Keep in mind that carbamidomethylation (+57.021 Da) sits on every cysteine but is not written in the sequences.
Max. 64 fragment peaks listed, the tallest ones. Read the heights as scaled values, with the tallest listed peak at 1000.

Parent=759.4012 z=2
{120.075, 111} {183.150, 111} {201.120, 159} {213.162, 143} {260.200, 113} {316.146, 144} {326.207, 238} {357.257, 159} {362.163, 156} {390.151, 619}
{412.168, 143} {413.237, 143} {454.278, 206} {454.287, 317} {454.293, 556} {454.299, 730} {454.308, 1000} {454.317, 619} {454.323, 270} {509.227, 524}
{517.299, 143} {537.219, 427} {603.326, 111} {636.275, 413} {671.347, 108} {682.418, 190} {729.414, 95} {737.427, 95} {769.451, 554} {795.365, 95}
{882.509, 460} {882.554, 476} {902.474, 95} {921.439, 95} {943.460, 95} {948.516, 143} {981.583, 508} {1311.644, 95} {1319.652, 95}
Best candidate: [-17.0265]-QMFFVISLDPPIK
Match confidence: 0.99
Modified residues: cyclisation to pyroglutamate on the N-terminus
Explained intensity: 39%
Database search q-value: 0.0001
Protein: FACT complex subunit SSRP1 (SSRP1, Q08945)
Protein positions: 252-264
Observed mass: 1516.788 Da
Order not shown by the fragments: Q1-F3, L8-D9, I12-K13
Fragment matches:
  260.20 y2
  357.26 y3
  390.15 b3
  454.30 y4
  509.23 a4
  537.22 b4
  636.28 b5
  682.42 y6
  769.45 y7
  981.58 y9

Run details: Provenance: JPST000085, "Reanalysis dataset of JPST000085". Sample organism: Homo sapiens. Sample details: strain: 585A1 induced pluripotent stem cell line; material: cells. The enzyme used for digestion was trypsin. The mass spectrometer was TripleTOF 5600.